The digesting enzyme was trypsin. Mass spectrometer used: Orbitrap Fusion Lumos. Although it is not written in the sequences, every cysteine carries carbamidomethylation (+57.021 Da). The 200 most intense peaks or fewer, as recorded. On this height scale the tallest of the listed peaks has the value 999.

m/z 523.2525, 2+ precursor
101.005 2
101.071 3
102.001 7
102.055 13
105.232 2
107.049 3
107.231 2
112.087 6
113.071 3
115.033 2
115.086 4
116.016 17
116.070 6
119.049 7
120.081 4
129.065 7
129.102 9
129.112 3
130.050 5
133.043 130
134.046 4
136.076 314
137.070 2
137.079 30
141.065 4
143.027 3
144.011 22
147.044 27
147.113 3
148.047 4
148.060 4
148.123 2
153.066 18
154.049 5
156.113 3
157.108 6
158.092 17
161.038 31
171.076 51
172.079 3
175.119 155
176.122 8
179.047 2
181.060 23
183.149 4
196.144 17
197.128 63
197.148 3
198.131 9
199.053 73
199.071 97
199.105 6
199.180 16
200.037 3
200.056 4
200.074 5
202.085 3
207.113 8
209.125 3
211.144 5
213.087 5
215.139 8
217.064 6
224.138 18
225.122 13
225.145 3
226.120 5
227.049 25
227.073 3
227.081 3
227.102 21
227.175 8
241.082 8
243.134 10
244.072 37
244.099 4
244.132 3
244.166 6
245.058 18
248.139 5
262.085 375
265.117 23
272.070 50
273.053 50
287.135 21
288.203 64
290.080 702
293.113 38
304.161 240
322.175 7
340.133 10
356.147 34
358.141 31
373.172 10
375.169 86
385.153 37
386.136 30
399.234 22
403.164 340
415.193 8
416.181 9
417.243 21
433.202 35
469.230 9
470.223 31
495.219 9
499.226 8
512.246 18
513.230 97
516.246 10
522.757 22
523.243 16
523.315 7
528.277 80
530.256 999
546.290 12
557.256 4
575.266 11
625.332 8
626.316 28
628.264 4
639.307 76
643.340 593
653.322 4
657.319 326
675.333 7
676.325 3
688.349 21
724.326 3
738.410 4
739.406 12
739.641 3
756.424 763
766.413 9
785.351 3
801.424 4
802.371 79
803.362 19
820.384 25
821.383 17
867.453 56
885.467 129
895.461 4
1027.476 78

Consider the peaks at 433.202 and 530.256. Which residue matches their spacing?
The gap equals 97.054 and corresponds to proline (P), which has a residue mass of 97.053.

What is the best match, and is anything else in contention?
CEILPEER - confident, 99%

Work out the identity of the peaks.
y1	175.119
y2	304.161
y3	433.202
y4	530.256
y5	643.340
y5^2+	322.175
y6	756.424
y7	885.467
b2	290.080
b3	403.164
b4	516.246
y1-18	157.108
y1-17	158.092
y2-17	287.135
y3-18	415.193
y3-17	416.181
y4-18	512.246
y4-17	513.230
y5-18	625.332
y5-17	626.316
y6-18	738.410
y7-18	867.453
b2-18	272.070
b3-18	385.153
b6-18	724.326
a1	133.043
a2	262.085
a3	375.169
LP-28 internal	183.149
PE-28 internal	199.105
IL-28 internal	199.180
LP internal	211.144
EI-28 internal	215.139
EI-18 internal	225.122
PE internal	227.102
IL internal	227.175
EI internal	243.134
PEE internal	356.147
LPEE internal	469.230
immonium E	102.055
immonium R-17	112.087
immonium R	129.112
a1 13C	134.046
y1 13C	176.122

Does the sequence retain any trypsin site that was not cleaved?
Zero missed sites.